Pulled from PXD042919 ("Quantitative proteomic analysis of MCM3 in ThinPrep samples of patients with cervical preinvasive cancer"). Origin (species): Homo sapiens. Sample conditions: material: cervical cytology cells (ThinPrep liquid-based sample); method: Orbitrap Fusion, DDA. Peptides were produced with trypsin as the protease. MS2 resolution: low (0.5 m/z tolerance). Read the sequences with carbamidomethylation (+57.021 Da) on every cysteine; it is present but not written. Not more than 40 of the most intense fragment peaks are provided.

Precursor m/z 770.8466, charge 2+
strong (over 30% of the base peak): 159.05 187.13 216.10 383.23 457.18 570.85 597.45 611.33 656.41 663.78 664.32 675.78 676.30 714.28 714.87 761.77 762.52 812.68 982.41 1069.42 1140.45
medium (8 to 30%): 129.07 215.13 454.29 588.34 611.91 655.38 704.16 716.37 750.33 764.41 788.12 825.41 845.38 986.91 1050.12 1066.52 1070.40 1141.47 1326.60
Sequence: LTWASHEKMHEGD (99%)
Calculated mass: 1539.6776 Da
Precursor mass error: +0.7 ppm
Cleavages seen: 11 of 12
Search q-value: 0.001
Source protein: Protein S100-A9 (S100A9, P06702)
Location: 86-98
Species: Homo sapiens
Residues whose order the peaks leave open: G12-D13
Fragment ions:
mz,ion
457.18,y4
588.34,y5
716.37,y6
845.38,y7
982.41,y8
1069.42,y9
1140.45,y10
570.85,y10++
1326.60,y11
663.78,y11++
714.28,y12++
215.13,b2
825.41,b7
611.33,b10++
675.78,b11++
383.23,b3-H2O
454.29,b4-H2O
1066.52,b9-H2O
187.13,a2
761.77,prec-H2O++
159.05,immonium W
1070.40,y9 isotope
1141.47,y10 isotope